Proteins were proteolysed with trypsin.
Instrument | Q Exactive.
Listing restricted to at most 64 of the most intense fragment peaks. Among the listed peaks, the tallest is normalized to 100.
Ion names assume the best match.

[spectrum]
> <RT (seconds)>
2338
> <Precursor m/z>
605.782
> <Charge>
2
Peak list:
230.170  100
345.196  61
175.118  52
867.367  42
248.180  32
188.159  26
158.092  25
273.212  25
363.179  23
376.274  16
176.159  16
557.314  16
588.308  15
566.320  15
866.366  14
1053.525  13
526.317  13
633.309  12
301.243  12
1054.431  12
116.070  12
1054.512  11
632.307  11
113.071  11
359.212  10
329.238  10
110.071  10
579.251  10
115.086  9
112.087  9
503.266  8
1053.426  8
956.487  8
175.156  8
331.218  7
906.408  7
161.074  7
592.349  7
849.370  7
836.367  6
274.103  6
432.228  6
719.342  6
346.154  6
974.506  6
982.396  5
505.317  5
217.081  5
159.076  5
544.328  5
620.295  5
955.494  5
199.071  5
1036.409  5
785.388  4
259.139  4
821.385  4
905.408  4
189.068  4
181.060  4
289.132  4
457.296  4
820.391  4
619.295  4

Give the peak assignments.
175.118	y1
363.179	y3
579.251	y5
866.366	y8
345.196	b1
432.228	b2
503.266	b3
632.307	b4
719.342	b5
905.408	b7
158.092	y1-NH3
289.132	y2-NH3
346.154	y3-NH3
274.103	internal-SEG
112.087	immonium R-NH3
230.170	whole tag

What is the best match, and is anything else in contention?
  (tmt)-N(deam)SAESEGMR - very high

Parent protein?
Xaa-Pro aminopeptidase 1 (XPNPEP1, Q9NQW7), residues 323 to 331.

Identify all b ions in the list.
b1, b2, b3, b4, b5 and b7.

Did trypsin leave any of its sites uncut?
No.